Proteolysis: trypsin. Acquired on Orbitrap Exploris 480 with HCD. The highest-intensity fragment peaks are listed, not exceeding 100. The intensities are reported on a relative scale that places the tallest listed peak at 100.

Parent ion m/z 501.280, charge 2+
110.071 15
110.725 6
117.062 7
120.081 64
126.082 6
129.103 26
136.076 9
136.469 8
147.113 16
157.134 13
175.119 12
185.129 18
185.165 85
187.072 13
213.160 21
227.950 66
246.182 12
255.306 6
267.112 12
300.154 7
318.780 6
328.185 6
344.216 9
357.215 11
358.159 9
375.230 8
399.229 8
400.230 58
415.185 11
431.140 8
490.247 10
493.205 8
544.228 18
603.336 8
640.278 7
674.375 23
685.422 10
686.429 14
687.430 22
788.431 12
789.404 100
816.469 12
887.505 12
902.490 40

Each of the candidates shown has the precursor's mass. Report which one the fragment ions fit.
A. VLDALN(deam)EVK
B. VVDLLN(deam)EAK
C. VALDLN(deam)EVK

Answer: A
Compare the matched b and y ions: 11 for A, 2 for B and 7 for C.

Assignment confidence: 99%
Ions assigned: 129.103 y1-H2O, 147.113 y1, 157.134 int. AL-CO, 185.129 int. AL, 185.165 a2, 187.072 int. DA, 213.160 b2, 246.182 y2, 300.154 int. LDA, 328.185 b3, 357.215 y3-H2O, 358.159 int. LN(deam)E, 375.230 y3, 399.229 b4, 415.185 int. DALN(deam), 490.247 y4, 603.336 y5, 674.375 y6, 789.404 y7, 902.490 y8